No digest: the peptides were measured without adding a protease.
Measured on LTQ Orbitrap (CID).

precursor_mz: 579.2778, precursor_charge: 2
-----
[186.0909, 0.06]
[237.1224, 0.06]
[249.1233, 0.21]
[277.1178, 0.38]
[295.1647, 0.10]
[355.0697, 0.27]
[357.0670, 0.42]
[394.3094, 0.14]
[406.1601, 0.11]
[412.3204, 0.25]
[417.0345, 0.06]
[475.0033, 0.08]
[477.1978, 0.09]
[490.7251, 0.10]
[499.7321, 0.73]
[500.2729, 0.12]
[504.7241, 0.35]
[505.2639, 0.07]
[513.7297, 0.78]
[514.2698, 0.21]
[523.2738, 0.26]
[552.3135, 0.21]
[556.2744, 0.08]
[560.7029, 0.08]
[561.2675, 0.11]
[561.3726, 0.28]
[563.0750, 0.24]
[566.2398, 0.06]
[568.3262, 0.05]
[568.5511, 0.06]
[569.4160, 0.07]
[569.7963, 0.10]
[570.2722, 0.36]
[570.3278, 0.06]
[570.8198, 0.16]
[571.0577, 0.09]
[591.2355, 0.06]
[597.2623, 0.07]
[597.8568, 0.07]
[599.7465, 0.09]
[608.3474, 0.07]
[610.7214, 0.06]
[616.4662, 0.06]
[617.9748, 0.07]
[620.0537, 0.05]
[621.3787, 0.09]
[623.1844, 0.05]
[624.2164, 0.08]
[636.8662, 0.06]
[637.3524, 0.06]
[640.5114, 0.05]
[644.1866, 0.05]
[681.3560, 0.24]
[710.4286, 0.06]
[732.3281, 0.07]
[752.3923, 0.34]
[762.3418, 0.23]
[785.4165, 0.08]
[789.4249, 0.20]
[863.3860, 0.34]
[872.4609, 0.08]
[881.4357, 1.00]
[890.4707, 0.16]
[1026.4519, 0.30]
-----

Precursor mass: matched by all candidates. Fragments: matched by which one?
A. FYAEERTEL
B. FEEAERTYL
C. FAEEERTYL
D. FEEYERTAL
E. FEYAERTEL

Answer: B

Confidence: 99%
Explained peaks: a2 at 249.1233, b2 at 277.1178, y2 at 295.1647, b3 at 406.1601, b4 at 477.1978, b8-H2O(2+) at 504.7241, b8(2+) at 513.7297, y4 at 552.3135, precursor-H2O(2+) at 570.2722, y5 at 681.3560, y6 at 752.3923, b6 at 762.3418, b7 at 863.3860, y7 at 881.4357, b8 at 1026.4519